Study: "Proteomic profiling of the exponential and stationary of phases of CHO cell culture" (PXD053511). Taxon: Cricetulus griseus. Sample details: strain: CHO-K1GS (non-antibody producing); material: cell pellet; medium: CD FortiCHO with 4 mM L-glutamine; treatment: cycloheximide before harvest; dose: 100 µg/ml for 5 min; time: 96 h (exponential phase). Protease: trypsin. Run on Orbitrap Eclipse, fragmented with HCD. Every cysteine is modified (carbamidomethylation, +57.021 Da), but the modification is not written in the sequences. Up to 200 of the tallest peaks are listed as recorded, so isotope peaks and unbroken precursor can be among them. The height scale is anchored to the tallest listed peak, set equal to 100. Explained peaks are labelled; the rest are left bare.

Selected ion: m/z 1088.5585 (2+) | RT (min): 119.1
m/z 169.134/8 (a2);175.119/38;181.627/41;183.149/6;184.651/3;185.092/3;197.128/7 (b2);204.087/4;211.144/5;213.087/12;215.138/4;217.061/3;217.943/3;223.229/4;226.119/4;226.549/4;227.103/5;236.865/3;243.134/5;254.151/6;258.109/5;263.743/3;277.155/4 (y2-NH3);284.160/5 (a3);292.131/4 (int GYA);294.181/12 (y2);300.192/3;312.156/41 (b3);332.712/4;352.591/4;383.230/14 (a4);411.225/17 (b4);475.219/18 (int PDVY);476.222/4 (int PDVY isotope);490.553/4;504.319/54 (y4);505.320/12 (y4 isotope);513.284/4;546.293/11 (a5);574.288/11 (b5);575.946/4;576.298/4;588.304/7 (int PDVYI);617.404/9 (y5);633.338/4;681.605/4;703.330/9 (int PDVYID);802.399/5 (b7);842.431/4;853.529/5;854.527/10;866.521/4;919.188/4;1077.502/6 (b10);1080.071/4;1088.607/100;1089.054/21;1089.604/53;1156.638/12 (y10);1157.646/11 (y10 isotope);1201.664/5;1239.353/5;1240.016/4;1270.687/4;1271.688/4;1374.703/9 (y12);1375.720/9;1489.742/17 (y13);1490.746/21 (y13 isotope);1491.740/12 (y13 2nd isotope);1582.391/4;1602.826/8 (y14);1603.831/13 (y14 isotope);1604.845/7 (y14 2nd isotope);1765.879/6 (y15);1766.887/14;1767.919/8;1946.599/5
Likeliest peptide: VPDVYIDSMGYAFTLPLFK
Certainty: firm
PTMs: none
Intensity explained: 45%
Bond coverage: 11 of 18
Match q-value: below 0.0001
Observed mass: 2175.102 Da
Stretches of unproven order: V1-P2, S8-M9, Y11-T14, P16-L17, F18-K19